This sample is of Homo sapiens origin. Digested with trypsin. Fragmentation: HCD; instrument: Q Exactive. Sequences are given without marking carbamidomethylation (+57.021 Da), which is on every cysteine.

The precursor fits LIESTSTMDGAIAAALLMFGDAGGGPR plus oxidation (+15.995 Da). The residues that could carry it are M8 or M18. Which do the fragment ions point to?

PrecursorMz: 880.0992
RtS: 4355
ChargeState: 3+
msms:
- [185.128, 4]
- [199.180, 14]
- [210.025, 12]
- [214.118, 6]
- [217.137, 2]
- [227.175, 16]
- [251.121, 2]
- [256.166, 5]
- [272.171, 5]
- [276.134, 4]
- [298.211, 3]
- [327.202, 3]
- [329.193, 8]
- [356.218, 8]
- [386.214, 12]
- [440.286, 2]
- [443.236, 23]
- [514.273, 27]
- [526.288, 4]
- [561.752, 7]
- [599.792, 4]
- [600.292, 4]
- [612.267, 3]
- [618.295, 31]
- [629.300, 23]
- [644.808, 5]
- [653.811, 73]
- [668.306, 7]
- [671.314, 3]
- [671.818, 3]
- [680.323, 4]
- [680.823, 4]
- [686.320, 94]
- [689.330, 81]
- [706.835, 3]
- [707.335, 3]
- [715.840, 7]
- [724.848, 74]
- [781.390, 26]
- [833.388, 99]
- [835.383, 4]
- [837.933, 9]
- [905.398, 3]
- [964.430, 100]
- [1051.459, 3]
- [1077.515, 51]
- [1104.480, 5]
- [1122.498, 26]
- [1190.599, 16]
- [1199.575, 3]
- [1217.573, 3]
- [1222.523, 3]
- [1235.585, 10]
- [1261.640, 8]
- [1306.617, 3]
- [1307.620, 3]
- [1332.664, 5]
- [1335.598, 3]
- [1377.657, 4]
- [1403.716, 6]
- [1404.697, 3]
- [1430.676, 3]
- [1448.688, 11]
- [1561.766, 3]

The evidence from y10 at 964.430, y11 at 1077.515 and b11 at 1122.498 fits M8 and not M18. The site is M8, that is, LIESTSTM(+15.99)DGAIAAALLMFGDAGGGPR.

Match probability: 99%
Identified fragments: int(AI) = 185.128, a2 = 199.180, int(AAA) = 214.118, b2 = 227.175, int(AIA) = 256.166, y2 = 272.171, int(ALL) = 298.211, int(AIAA) = 327.202, y3 = 329.193, b3 = 356.218, y4 = 386.214, y5 = 443.236, y6 = 514.273, b5-H2O = 526.288, y7 = 629.300, y8-H2O = 668.306, y8 = 686.320, y9 = 833.388, y10 = 964.430, b10 = 1051.459, y11 = 1077.515, b11-H2O = 1104.480, b11 = 1122.498, y12 = 1190.599, b12-H2O = 1217.573, b12 = 1235.585, y13 = 1261.640, b13 = 1306.617, b13 isotope = 1307.620, y14 = 1332.664, b14 = 1377.657, y15 = 1403.716, b15-H2O = 1430.676, b15 = 1448.688, b16 = 1561.766